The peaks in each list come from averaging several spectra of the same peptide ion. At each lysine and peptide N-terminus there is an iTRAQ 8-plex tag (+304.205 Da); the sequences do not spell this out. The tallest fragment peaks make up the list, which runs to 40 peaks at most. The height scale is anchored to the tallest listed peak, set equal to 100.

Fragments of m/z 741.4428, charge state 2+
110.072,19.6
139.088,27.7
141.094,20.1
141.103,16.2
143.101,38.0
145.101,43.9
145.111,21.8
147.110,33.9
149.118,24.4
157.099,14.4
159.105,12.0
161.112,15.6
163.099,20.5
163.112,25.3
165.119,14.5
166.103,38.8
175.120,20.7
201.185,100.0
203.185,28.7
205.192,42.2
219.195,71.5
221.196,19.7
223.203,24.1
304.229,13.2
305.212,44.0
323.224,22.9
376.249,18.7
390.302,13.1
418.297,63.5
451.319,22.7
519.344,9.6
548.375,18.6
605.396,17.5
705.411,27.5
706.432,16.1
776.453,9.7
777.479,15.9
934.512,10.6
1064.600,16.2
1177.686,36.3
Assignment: ITADATGPK (prob. 0.99)
Mods: only the fixed ones | Chemical formula: C51[13C]14H112N16[15N]2O20 | Calculated monoisotopic mass: 1480.8711 Da | Bonds covered: 7 of 8 | Protein: Chaperone protein DnaK (dnaK, P0A6Y8) | Residues: 286-294 | Taxon: Escherichia coli | Order taken from the database: A3-D4
Annotated peaks: b1 at 418.30; whole tag at 305.21; b4 at 705.41; y1 at 451.32; y2 at 548.38; y3 at 605.40; y8 at 1064.60; y4 at 706.43; y5 at 777.48; a1 at 390.30; b7 at 934.51; b5 at 776.45; b2 at 519.34

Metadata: Origin (species): Escherichia coli. Method used for fragmentation: HCD.